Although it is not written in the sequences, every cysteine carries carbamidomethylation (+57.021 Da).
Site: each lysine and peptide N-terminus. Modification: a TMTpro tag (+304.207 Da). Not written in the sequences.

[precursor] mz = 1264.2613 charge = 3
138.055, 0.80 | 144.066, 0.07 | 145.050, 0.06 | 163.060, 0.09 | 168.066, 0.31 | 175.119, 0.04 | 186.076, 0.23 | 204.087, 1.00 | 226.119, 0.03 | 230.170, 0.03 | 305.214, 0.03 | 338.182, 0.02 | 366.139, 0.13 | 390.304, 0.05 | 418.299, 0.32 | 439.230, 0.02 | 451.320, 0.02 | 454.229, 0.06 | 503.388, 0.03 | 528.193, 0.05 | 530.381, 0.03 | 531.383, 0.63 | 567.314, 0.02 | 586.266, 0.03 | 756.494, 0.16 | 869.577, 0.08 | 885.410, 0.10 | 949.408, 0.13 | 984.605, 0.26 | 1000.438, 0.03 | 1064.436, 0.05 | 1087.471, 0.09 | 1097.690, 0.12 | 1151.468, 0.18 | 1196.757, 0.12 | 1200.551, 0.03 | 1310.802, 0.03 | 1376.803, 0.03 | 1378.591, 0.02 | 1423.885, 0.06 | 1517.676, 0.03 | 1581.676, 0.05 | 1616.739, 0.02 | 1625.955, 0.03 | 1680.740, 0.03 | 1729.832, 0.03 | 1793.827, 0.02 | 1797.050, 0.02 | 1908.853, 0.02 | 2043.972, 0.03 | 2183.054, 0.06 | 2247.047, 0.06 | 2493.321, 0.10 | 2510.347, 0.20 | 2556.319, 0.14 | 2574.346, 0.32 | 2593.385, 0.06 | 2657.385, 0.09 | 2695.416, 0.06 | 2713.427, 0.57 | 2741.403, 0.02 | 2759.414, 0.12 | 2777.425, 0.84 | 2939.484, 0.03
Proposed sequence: LLPQIDIVN(+1216.42)ISDSFEM(+15.99)TYR - 0.90
PTMs: an N-glycan of composition HexNAc2Hex5 on N9 and oxidation on M16 | Bond coverage: 15 of 18 | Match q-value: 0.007 | Precursor neutral mass: 3789.762 Da | Residues whose order the peaks leave open: P3-Q4, S13-E15
Assignments: oxonium HexNAc fragment at 138.055, oxonium HexNAc fragment at 144.066, oxonium HexNAc-2H2O at 168.066, y_1+ at 175.119, oxonium HexNAc-H2O at 186.076, oxonium HexNAc at 204.087, PQ internal at 226.119, whole tag at 305.214, y_2+ at 338.182, oxonium HexHexNAc at 366.139, a_1+ at 390.304, b_1+ at 418.299, y_3+ at 439.230, PQID internal at 454.229, a_2+ at 503.388, oxonium Hex2HexNAc at 528.193, b_2+ at 531.383, PQIDI internal at 567.314, y_4+ at 586.266, b_4+ at 756.494, b_5+ at 869.577, y_7-CH4SO+ at 885.410, y_7+ at 949.408, b_6+ at 984.605, y_8-CH4SO+ at 1000.438, y_8+ at 1064.436, y_9-CH4SO+ at 1087.471, b_7+ at 1097.690, y_9+ at 1151.468, b_8+ at 1196.757, y_10-CH4SO+ at 1200.551, b_9+ at 1310.802, y_11+ at 1378.591, b_10+ at 1423.885, b_12+ at 1625.955, y_17+ at 2043.972, Y0+ at 2574.346, Y1+ at 2777.425

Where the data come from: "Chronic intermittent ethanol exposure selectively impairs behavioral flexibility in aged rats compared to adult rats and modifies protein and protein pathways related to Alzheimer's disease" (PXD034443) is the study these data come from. The sample was obtained from Rattus norvegicus. Conditions of this sample: material: hippocampus; time: aged (70 weeks old at start); tmt mix: ethanol gavage and water gavage rats; fraction: 8. Protein digestion was performed with trypsin. The experiment used Q Exactive HF as its mass spectrometer.